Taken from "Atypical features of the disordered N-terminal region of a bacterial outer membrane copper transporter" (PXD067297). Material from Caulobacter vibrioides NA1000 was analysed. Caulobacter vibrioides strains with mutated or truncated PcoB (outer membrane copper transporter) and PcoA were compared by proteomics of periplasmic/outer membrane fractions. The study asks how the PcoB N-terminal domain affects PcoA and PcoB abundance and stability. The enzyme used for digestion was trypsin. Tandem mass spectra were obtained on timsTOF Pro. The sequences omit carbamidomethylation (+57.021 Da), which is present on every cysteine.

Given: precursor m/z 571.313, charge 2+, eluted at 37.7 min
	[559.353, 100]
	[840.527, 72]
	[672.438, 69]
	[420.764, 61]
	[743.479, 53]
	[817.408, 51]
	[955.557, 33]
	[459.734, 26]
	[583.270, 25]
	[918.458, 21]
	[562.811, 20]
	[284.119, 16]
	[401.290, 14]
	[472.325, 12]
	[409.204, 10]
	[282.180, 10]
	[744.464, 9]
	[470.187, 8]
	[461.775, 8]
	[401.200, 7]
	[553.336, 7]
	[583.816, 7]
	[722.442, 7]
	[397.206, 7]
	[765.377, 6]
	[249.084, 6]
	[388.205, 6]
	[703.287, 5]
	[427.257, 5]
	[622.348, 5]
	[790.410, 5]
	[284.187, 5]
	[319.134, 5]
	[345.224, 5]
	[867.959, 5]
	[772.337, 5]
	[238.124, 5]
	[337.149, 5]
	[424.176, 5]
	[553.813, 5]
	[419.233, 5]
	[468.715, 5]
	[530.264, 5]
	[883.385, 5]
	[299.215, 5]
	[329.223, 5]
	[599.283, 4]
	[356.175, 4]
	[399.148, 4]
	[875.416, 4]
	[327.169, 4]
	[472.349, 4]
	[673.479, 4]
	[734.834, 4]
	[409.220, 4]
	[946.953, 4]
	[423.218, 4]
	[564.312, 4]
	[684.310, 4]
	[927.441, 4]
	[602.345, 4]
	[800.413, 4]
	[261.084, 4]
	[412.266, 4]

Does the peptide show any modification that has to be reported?
No, nothing to report.

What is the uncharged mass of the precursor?
Take the m/z, subtract 1.00728, multiply what remains by 2, and you get 1140.611 Da.

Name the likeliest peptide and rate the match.
GEDPAISALIR
Probability: 99%

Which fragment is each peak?
282.18 (PAI internal) | 397.21 (DPAI internal) | 399.15 (b4) | 401.29 (y3) | 420.76 (y8 2+) | 470.19 (b5) | 472.33 (y4) | 553.34 (PAISAL internal) | 559.35 (y5) | 583.27 (b6) | 672.44 (y6) | 743.48 (y7) | 840.53 (y8) | 955.56 (y9)

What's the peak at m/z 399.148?
Ion b4 is the peak at m/z 399.148: the first 4 residues (GEDP), charge 1+.